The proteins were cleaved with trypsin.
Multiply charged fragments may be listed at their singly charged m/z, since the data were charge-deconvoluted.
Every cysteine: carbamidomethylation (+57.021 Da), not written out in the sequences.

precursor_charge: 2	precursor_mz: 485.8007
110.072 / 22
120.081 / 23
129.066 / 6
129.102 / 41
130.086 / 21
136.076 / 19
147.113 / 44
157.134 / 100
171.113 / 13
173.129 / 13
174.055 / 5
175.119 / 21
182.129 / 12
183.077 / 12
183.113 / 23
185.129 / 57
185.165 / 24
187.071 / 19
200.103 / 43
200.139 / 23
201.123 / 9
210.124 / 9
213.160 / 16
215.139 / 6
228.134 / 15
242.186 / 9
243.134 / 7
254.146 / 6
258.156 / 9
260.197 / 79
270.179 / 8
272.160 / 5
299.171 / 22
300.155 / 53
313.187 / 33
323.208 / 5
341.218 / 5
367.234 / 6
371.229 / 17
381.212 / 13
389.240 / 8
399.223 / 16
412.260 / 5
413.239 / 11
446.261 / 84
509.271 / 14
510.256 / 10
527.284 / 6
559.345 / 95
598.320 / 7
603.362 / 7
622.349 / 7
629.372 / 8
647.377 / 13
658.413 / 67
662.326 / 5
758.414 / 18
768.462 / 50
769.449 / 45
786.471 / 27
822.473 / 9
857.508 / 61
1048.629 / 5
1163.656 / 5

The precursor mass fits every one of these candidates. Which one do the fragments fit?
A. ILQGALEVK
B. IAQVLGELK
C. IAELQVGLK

B, sequence IAQVLGELK. Matched b and y fragment ions: 4 for A, 11 for B and 5 for C.

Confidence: very strong, 99%
Assigned peaks:
| m/z | ion |
|---|---|
| 129.102 | y1-H2O |
| 130.086 | y1-NH3 |
| 147.113 | y1 |
| 157.134 | a2 |
| 171.113 | internal LG |
| 185.129 | b2 |
| 185.165 | internal VL-CO |
| 187.071 | internal GE |
| 200.103 | internal AQ |
| 200.139 | internal QV-CO |
| 213.160 | internal VL |
| 215.139 | internal EL-CO |
| 228.134 | internal QV |
| 242.186 | y2-H2O |
| 243.134 | internal EL |
| 260.197 | y2 |
| 270.179 | internal VLG |
| 299.171 | internal AQV |
| 300.155 | internal LGE |
| 313.187 | b3 |
| 341.218 | internal QVL |
| 371.229 | y3-H2O |
| 389.240 | y3 |
| 399.223 | internal VLGE |
| 412.260 | b4 |
| 413.239 | internal LGEL |
| 446.261 | y4 |
| 559.345 | y5 |
| 658.413 | y6 |
| 768.462 | y7-H2O |
| 769.449 | y7-NH3 |
| 786.471 | y7 |
| 857.508 | y8 |